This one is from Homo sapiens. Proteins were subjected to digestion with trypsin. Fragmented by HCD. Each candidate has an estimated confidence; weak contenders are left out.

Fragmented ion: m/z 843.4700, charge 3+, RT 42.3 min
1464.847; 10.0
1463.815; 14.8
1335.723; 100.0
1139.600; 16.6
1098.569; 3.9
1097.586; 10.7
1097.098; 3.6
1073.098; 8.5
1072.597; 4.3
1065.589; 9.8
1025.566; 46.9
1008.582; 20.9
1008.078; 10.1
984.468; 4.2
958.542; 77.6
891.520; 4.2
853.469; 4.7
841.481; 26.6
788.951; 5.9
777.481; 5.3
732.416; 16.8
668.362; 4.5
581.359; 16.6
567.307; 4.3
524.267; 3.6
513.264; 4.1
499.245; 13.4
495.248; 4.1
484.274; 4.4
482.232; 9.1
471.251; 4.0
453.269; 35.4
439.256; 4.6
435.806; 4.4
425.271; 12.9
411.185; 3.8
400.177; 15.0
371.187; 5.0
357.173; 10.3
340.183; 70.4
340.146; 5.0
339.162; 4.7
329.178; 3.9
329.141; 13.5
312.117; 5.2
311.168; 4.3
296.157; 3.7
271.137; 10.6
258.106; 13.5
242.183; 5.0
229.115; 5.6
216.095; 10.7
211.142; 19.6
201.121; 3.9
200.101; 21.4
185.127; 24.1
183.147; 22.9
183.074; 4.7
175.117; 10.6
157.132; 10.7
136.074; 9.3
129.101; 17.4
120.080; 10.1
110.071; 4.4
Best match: IAAQEVPIEIKPVNPSPLSQLQR with an M+1 precursor
Match probability: 90%
PTMs: none | Formula: C113H191N31O34 | Monoisotopic mass: 2526.4170 Da | Matched intensity: 79% | Order not shown by the fragments: I1-A2, A3-Q4, P7-I8, P12-V13, P15-S16, P17-Q22
Fragment ions:
- a2, 157.132
- y1, 175.117
- internal PI-CO, 183.147
- b2, 185.127
- internal AQ, 200.101
- internal LS, 201.121
- internal PI, 211.142
- internal SQ, 216.095
- internal EV, 229.115
- internal IK, 242.183
- internal QE, 258.106
- internal AAQ, 271.137
- internal PVN, 311.168
- internal AQE, 329.141
- internal LSQ, 329.178
- internal QEV-H2O, 339.162
- internal PIE, 340.183
- internal QEV, 357.173
- internal AAQE, 400.177
- internal PIEI, 453.269
- b5-H2O, 495.248
- b5, 513.264
- internal PIEIK, 581.359
- y12^2+, 668.362
- y13^2+, 732.416
- y14^2+, 788.951
- y7, 841.481
- y15^2+, 853.469
- y17^2+, 958.542
- y18^2+, 1008.078
- y18^2+ isotope, 1008.582
- y9, 1025.566
- y19^2+, 1072.597
- y19^2+ isotope, 1073.098
- y10, 1139.600
- y12, 1335.723
- y13, 1463.815